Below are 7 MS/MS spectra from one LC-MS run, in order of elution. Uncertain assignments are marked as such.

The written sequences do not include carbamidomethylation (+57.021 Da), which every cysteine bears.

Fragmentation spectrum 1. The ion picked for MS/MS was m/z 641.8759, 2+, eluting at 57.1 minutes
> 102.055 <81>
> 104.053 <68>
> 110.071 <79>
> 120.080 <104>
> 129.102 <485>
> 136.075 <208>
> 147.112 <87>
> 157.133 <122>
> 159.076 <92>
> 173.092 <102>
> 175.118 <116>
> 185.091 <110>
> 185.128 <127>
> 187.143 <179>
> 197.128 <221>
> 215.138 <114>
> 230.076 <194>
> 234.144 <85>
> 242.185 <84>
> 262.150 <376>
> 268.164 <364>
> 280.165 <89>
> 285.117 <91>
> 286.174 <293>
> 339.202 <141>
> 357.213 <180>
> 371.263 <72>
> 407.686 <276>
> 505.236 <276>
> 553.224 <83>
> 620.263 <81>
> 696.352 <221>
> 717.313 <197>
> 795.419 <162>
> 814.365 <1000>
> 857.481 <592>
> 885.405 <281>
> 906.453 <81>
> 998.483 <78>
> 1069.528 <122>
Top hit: TVPKQKSPELR (low)
Identified fragments:
* 102.055 = Imm-E
* 175.118 = y1
* 280.165 = b3-H2O
* 857.481 = y7

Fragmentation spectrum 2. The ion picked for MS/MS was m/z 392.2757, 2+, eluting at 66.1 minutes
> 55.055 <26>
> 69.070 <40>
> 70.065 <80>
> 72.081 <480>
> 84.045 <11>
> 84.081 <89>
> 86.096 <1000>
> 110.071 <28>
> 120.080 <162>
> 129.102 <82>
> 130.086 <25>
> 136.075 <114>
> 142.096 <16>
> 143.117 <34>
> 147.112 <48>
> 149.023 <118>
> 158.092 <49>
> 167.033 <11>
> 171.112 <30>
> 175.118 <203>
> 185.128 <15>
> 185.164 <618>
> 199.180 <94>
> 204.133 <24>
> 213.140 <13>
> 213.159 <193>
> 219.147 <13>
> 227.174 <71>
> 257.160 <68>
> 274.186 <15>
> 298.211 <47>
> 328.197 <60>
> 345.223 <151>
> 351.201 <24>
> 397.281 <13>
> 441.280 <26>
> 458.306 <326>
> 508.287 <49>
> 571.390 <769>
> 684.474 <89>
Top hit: VIILAVR (fairly high)
Modified residues: none | Error: -1.2 ppm | Intensity explained: 82% | Protein match: CYFIP (MEDL_13095, A0A8S3QUP6) | Protein positions: 902-908
Identified fragments:
* 72.081 = Imm-V
* 86.096 = Imm-L/I
* 143.117 = internal-AV-CO
* 158.092 = y1-NH3
* 171.112 = internal-AV
* 175.118 = y1
* 185.128 = internal-LA
* 185.164 = a2
* 199.180 = internal-II-CO
* 213.159 = b2
* 227.174 = internal-II
* 257.160 = y2-NH3
* 274.186 = y2
* 298.211 = internal-ILA
* 328.197 = y3-NH3
* 345.223 = y3
* 397.281 = internal-ILAV
* 441.280 = y4-NH3
* 458.306 = y4
* 571.390 = y5
* 684.474 = y6

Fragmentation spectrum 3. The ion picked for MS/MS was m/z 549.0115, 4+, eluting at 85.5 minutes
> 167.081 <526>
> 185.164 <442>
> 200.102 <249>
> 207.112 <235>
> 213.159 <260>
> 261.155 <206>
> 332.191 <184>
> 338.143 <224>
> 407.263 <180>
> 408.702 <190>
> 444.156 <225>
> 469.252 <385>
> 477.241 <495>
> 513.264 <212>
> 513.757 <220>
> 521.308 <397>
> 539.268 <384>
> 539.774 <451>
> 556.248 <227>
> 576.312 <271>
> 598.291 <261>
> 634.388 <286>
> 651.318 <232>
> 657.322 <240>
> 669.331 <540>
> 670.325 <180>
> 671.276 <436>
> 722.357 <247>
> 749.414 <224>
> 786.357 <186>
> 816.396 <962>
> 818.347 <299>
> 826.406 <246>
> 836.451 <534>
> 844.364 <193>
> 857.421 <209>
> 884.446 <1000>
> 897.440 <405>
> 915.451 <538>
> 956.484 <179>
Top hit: none found

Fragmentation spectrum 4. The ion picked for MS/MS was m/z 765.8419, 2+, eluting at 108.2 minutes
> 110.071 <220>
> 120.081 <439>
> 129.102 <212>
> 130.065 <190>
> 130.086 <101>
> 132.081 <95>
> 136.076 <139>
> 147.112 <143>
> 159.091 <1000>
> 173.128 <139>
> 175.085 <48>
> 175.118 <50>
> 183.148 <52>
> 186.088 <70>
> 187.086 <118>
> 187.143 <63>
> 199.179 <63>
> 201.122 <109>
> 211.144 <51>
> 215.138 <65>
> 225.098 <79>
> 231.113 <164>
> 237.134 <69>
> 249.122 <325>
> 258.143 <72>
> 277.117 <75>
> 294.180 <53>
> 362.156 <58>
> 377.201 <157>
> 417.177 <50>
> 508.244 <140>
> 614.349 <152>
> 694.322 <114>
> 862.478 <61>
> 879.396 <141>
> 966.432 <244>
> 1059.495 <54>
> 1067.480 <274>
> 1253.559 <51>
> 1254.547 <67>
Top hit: unknown

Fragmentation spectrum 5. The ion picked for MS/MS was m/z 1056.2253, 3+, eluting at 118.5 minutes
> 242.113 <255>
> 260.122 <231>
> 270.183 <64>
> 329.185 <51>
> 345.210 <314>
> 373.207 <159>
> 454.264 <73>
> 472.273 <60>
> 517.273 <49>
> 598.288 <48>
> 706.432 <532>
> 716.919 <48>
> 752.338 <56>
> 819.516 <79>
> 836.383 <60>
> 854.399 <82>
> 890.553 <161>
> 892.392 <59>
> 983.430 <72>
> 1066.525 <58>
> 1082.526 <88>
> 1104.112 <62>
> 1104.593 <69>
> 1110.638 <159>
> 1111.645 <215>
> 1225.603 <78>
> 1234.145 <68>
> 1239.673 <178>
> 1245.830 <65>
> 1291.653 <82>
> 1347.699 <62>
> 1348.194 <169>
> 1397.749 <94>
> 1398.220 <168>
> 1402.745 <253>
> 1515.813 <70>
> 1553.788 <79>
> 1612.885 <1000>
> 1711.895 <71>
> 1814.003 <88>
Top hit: TTGIVLDSGDGVTHTVPIYEGYALPHAILR selected as M+1 (fairly high)
Modified residues: none | Intensity explained: 69%
Identified fragments:
* 242.113 = b3-H2O
* 260.122 = b3
* 345.210 = y6-NH3^2
* 373.207 = b4
* 454.264 = b5-H2O
* 472.273 = b5
* 706.432 = y6
* 819.516 = y7
* 890.553 = y8
* 1104.112 = y20^2
* 1110.638 = y10
* 1111.645 = y10+i
* 1239.673 = y11
* 1402.745 = y12
* 1515.813 = y13
* 1553.788 = b16
* 1612.885 = y14

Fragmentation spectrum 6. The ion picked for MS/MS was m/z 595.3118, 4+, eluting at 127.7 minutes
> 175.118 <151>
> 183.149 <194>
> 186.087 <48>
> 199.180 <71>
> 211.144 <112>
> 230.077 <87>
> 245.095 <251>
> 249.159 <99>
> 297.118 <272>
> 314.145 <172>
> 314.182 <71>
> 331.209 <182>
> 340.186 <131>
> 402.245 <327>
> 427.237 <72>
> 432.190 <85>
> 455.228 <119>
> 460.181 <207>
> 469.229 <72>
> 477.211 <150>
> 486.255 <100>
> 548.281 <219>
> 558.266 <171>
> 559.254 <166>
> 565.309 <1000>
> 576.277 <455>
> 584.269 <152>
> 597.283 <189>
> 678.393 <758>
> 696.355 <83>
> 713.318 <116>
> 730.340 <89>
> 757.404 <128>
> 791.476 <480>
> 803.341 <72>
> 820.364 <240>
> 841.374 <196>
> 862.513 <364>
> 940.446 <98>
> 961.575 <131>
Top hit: unassigned

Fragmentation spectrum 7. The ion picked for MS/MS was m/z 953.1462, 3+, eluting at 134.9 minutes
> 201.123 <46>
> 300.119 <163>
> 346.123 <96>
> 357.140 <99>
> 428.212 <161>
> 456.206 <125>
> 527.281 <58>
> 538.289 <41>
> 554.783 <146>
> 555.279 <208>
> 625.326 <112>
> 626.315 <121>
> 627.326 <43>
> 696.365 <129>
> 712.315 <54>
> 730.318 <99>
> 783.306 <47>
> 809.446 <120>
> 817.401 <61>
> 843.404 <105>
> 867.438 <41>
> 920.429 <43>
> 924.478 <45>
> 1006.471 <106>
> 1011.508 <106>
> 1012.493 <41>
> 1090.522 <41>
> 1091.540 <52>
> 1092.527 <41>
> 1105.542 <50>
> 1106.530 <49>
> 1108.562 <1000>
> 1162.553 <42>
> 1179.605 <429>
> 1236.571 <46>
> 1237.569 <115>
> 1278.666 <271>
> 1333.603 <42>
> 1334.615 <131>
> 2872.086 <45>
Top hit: unassigned

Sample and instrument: Sample species: Mytilus edulis. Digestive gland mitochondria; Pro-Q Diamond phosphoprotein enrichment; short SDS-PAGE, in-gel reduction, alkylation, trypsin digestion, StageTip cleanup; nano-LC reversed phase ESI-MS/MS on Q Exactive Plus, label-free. Recorded for this sample: material: digestive gland mitochondria; extract: phosphoprotein enrichment; treatment: hypoxia-reoxygenation (10 min anoxia, 15 min reoxygenation). Proteolytic enzyme: trypsin.